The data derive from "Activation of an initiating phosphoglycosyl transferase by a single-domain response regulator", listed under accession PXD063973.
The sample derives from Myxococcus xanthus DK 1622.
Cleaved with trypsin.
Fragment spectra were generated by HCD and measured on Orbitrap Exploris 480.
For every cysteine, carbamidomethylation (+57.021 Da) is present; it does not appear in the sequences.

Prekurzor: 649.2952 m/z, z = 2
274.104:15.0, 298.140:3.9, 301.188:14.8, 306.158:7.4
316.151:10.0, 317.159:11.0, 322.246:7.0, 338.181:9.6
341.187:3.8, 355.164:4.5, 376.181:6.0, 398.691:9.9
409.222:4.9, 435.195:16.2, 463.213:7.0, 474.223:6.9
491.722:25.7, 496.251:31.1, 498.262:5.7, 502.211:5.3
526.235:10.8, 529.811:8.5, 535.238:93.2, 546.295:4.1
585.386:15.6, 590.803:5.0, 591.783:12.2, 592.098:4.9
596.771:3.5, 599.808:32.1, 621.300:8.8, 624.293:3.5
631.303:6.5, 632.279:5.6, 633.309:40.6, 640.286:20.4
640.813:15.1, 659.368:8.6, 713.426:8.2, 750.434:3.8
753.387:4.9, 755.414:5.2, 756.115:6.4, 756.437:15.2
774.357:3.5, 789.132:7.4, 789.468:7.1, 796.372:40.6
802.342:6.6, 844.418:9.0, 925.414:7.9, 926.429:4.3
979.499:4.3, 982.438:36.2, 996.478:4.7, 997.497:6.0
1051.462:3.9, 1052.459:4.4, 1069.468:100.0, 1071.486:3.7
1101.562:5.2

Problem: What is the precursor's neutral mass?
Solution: Applying (m/z − 1.00728) × 2 yields 1296.576 Da.

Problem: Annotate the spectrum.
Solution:
  338.18 y2 +YR
  409.22 y3 +A
  496.25 y4 +S
  633.31 y5 +H
  317.16 y5++
  796.37 y6 +Y
  398.69 y6++
  925.41 y7 +E
  463.21 y7++
  982.44 y8 +G
  491.72 y8++
  1069.47 y9 +S
  535.24 y9++
  591.78 y10++ +I
  316.15 b3 +DIS
  502.21 b5 +GE
  802.34 b7 +YH
  1051.46 y9-H2O
  526.24 y9-H2O++
  298.14 b3-H2O
  355.16 b4-H2O
  474.22 a5
  640.29 p-H2O++
  274.10 int SGE
  1052.46 y9-H2O 13C

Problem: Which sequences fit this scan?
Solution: DISGEYHSAYR
Match confidence: almost certain